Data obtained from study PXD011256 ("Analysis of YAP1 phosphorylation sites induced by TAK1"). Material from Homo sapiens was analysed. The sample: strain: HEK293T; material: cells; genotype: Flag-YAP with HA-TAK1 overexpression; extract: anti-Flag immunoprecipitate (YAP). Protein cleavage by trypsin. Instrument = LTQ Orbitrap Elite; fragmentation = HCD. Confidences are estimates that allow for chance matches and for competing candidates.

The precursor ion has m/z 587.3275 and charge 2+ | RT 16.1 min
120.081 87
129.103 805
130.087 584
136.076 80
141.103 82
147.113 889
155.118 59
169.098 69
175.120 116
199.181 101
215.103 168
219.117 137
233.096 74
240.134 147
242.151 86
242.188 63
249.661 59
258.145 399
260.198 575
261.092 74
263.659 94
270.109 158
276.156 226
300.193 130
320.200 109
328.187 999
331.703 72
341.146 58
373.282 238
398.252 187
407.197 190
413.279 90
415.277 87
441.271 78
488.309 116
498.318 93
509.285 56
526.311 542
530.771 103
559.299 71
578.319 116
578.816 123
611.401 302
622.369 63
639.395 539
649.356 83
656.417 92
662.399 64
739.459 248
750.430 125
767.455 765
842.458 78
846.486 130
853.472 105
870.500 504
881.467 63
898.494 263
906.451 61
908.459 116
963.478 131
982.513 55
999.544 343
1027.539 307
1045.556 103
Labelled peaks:
147.113  y1 +K
276.156  y2 +E
407.197  y3 +M
398.252  b3 +RLQ
526.311  b4 +Q
263.659  b4^2
639.395  b5 +L
320.200  b5^2
767.455  b6 +Q
898.494  b7 +M
1027.539  b8 +E
129.103  y1-H2O
130.087  y1-NH3
258.145  y2-H2O
509.285  b4-NH3
622.369  b5-NH3
750.430  b6-NH3
881.467  b7-NH3
498.318  a4
611.401  a5
739.459  a6
870.500  a7
999.544  a8
578.319  prec-H2O^2
578.816  prec-NH3^2
233.096  int ME-CO
242.151  int LQ
261.092  int ME
Best match: RLQQLQMEK
Match probability: 99%
Not ruled out: n/a
Mods: none | Elemental formula: C49H88N16O15S | Intensity explained: 62% | Backbone bonds with an ion: 6 of 8 | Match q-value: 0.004 | Protein's organism: Homo sapiens | Precursor neutral mass: 1172.640 Da | Residues whose order the peaks leave open: R1-Q3